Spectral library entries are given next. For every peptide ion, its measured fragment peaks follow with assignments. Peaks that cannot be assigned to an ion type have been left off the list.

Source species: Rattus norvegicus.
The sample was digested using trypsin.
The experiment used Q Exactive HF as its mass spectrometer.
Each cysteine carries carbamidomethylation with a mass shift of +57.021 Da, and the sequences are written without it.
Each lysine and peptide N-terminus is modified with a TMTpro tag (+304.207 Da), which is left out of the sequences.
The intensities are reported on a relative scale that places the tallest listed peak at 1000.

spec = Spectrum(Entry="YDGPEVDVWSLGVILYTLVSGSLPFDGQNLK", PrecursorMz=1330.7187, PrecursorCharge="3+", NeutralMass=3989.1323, peak_mz=np.array([159.092,444.225,451.320,468.278,564.404,583.306,678.448,863.527,866.423,965.492,978.556,1080.517,1125.623,1179.586,1205.651,1222.676,1335.761,1365.666,1422.793,1434.687,1452.699,1479.815,1547.771,1565.789,1566.850,1604.796,1622.803,1665.917,1721.871,1834.955,1948.043]), int=np.array([103,48,180,49,65,75,107,205,102,224,80,403,37,1000,57,973,81,525,60,239,350,179,460,59,137,43,686,58,526,208,31]), assignment=["immonium W","int. WSLG","y1","b1","y2","b2","y3","y5","b5","b6","y6","b7","y7","b8","y8-17","y8","y9","b9","y10","b10-18","b10","y11","b11-18","b11","y12","b12-18","b12","y13","b13","b14","b15"])
How sure: very high

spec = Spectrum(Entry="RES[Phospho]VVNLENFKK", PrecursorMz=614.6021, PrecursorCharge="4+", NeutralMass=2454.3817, peak_mz=np.array([305.214,330.193,379.181,379.727,451.320,572.870,607.346,637.391,750.954,1069.535]), int=np.array([529,842,247,466,1000,220,200,172,328,221]), assignment=["tag ion","b3-98^2+","b3^2+","b4-98^2+","y1","y4^2+","b8-98^2+","y5^2+","y7^2+","b6"])
How sure: very high

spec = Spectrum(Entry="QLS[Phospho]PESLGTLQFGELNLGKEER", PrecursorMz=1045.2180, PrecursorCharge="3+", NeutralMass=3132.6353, peak_mz=np.array([175.118,304.161,433.272,546.356,615.377,841.472,910.493,922.525,928.503,1035.610,1149.652,1199.656,1262.736,1448.794,1595.868,1723.925,1837.008,1995.079,2195.197,2403.273,2421.288,2603.394,3133.635]), int=np.array([200,160,564,248,1000,225,201,285,262,176,256,158,337,748,585,347,185,311,276,170,684,224,641]), assignment=["y1","y2","b1","b2","b3-98","b5-98","y13-17^2+","y5","b6-98","y6","y7","b9-98","y8","y10","y11","y12","y13","y15","y17","y19-18","y19","y21-98","precursor"])
How sure: high
Lower-ranked matches: QLSPES[Phospho]LGTLQFGELNLGKEER, very low

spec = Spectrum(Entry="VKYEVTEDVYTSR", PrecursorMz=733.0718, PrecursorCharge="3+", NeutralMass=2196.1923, peak_mz=np.array([136.076,175.119,305.215,376.288,404.283,526.262,625.331,740.358,836.585,869.399,970.448,1069.517,1128.691,1198.559,1227.760,1361.623,1572.877,1671.945,1793.923,2197.201]), int=np.array([40,71,44,35,73,30,302,66,33,35,92,97,95,67,73,118,281,67,121,1000]), assignment=["immonium Y","y1","tag ion","a1","b1","y4","y5","y6","b2","y7","y8","y9","b4","y10","b5","y11","b8","b9","y12","precursor"])
How sure: very high